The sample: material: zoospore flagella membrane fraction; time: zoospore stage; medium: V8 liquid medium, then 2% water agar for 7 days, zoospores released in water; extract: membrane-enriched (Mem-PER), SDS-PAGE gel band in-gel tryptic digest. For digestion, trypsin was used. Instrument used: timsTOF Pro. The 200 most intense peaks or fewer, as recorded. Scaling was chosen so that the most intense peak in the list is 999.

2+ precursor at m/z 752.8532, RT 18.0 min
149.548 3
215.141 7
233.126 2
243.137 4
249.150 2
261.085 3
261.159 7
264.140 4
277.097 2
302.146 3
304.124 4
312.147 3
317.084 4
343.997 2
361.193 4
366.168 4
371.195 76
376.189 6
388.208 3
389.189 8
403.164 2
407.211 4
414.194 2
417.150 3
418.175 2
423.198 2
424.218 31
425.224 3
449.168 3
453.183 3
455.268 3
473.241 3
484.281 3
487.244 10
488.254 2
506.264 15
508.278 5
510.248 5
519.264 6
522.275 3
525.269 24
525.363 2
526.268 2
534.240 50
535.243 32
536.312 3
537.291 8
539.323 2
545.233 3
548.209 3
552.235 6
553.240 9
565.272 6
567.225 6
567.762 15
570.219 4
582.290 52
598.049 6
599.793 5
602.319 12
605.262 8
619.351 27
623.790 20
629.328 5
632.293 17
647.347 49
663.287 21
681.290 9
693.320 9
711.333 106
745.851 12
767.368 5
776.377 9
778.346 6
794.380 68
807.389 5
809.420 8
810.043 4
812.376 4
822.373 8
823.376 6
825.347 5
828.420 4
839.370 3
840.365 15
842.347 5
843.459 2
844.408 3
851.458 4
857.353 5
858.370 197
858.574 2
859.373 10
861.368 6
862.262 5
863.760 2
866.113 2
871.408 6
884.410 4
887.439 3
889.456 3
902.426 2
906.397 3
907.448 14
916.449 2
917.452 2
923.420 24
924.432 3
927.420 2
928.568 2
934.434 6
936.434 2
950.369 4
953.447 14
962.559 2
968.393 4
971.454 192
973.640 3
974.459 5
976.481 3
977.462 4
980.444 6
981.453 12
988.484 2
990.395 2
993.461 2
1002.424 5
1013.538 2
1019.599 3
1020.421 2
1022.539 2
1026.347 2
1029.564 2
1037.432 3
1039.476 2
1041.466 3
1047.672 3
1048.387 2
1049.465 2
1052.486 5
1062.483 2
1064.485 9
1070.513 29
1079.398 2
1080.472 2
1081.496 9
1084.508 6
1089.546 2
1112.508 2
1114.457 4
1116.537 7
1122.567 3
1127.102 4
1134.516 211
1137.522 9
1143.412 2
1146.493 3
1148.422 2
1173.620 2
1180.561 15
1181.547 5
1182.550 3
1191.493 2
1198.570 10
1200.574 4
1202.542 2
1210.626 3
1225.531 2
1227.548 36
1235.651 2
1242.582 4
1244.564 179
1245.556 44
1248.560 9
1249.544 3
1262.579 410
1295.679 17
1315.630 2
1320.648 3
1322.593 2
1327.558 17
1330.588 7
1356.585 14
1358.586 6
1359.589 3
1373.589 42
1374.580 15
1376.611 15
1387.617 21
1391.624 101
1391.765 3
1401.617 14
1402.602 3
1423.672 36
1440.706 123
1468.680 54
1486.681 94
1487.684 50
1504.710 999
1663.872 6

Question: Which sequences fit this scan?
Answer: LEQYLM(ox)EGTYNK
Probability correct: 99%

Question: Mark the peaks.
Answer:
a2	215.141
b2	243.137
y2	261.159
b3	371.195
y3	424.218
y3 isotope	425.224
y4	525.269
y4 isotope	526.268
y9^2	567.762
y5	582.290
a5	619.351
b5-18	629.328
b5	647.347
y6-18	693.320
y6	711.333
b6-18	776.377
b6	794.380
y7-18	840.365
y7	858.370
y7 isotope	859.373
b7-17	906.397
b8-64	916.449
b8-64 isotope	917.452
b7	923.420
y8-18	953.447
y8	971.454
b8	980.444
y9-64	1070.513
b9	1081.496
y9	1134.516
b10-64	1180.561
b10	1244.564
y10	1262.579
b11	1358.586
b11 isotope	1359.589
y11	1391.624
parent	1504.710

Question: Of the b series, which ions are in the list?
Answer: b2, b3, b5, b6, b7, b8, b9, b10 and b11.

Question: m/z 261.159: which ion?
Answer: You are looking at y2 at m/z 261.159, which corresponds to the last 2 residues (NK), charge 1+.